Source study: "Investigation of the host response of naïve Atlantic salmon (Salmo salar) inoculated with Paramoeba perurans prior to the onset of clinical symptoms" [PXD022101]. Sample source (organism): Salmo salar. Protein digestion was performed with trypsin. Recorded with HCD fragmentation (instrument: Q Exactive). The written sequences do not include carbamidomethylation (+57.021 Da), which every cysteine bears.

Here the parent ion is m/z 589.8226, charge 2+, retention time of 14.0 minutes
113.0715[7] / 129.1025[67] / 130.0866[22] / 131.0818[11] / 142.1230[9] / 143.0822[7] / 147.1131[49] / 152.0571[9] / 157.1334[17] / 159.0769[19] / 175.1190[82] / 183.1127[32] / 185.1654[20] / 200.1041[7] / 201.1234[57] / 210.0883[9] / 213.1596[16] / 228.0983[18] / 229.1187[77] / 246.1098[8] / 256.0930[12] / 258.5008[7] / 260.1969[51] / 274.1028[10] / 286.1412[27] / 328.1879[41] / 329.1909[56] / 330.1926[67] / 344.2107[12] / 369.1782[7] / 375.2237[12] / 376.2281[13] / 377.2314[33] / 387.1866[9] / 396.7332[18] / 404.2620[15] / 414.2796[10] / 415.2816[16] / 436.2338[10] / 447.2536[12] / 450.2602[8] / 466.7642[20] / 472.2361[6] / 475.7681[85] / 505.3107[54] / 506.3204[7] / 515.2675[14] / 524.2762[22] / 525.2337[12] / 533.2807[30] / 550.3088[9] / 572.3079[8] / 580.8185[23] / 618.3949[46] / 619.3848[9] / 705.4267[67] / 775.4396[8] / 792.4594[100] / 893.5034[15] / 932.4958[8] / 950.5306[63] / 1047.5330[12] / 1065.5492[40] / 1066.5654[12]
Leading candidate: LDGTSSLTTKR, 99%
Mods: none; Molecular formula: C48H87N15O19; Calculated monoisotopic mass: 1177.6303 Da; Precursor mass error: +0.3 ppm; Matched intensity: 58%; Measured neutral mass: 1177.631 Da
Explained peaks: 175.1190 y_1+; 404.2620 y_3+; 505.3107 y_4+; 618.3949 y_5+; 705.4267 y_6+; 792.4594 y_7+; 396.7332 y_7++; 893.5034 y_8+; 447.2536 y_8++; 950.5306 y_9+; 475.7681 y_9++; 1065.5492 y_10+; 533.2807 y_10++; 229.1187 b_2+; 286.1412 b_3+; 387.1866 b_4+; 344.2107 y_6-H2O++; 775.4396 y_7-NH3+; 466.7642 y_9-H2O++; 524.2762 y_10-H2O++; 369.1782 b_4-H2O+; 201.1234 a_2+; 580.8185 prec-H2O++; 131.0818 int(GT-CO); 159.0769 int(GT); 228.0983 int(GTS-H2O); 246.1098 int(GTS); 256.0930 int(DGT-H2O); 274.1028 int(DGT)